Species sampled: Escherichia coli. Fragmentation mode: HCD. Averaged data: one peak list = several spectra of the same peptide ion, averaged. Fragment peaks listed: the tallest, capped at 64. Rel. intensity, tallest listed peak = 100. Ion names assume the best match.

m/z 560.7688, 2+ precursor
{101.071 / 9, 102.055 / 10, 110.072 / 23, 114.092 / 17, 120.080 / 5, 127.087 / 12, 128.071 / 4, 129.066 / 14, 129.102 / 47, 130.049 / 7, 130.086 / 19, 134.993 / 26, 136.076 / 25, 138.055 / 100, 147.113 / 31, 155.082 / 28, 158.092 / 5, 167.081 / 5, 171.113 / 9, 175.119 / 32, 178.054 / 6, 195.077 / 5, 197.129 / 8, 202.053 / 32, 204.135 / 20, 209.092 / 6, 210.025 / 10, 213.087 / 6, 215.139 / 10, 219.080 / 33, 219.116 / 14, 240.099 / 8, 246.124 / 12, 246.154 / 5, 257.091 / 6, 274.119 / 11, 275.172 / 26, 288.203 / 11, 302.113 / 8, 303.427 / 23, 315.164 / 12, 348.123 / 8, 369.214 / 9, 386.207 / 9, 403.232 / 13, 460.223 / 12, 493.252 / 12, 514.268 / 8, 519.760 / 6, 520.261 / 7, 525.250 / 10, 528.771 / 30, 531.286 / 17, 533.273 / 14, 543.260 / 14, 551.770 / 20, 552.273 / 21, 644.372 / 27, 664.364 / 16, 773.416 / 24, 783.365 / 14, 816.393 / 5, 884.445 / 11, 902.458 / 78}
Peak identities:
immonium Q	101.071
immonium E	102.055
y1-18	129.102
y1-17	130.086
y1	147.113
b2-64	155.082
y2	204.135
b2	219.080
y3	275.172
b3	348.123
y4-17	386.207
y4	403.232
y9-64^2+	493.252
y5-17	514.268
y9^2+	525.250
prec-64^2+	528.771
y5	531.286
prec-18^2+	551.770
prec-18^2+ iso1	552.273
y6	644.372
y7	773.416
y8-18	884.445
y8	902.458
Candidate sequences:
1. AM[+15.9949]EELQQAGK | confident, 99%
Modified residues: oxidation on M2; Elemental formula: C45H77N13O18S; Calculated monoisotopic mass: 1119.5230 Da; Intensity explained: 47%